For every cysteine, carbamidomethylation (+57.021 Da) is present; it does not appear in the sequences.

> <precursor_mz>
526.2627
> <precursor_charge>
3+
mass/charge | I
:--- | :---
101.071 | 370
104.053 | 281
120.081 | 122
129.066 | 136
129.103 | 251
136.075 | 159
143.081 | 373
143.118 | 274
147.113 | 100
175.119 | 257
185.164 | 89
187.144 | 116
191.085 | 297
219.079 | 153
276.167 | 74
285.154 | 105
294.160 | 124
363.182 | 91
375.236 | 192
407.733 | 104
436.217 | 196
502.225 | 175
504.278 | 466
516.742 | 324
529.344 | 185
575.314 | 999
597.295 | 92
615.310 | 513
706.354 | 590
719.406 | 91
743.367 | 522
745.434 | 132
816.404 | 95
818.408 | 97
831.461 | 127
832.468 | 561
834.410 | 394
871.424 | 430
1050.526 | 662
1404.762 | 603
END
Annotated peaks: 175.119: y1 +R, 276.167: y2 +T, 375.236: y3 +V, 504.278: y4 +E, 575.314: y5 +A, 706.354: y6 +M, 834.410: y7 +Q, 502.225: b4, 615.310: b5 +L, 743.367: b6 +Q, 871.424: b7 +Q, 436.217: b7^2, 816.404: y7-H2O, 597.295: b5-H2O, 363.182: b6-H2O^2, 101.071: immonium Q, 104.053: immonium M
Sequences that fit:
1) ERESLQQMAEVTR (99%)
Modifications: none
Molecular formula: C63H109N21O24S
Theoretical neutral mass: 1575.7675 Da
Intensity explained: 53%
Bond coverage: 9 of 12
Order not shown by the fragments: E1-S4

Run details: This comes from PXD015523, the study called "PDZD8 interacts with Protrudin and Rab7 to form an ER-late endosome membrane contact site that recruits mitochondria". Taxonomy: Homo sapiens. Sample conditions: strain: HCT116; material: cells; treatment: DSP crosslinking; extract: immunoprecipitation, on-bead tryptic digest. Protease: trypsin. Instrument | Q Exactive Plus. Processing: isotope clusters collapsed and converted to charge 1; other peaks left as measured.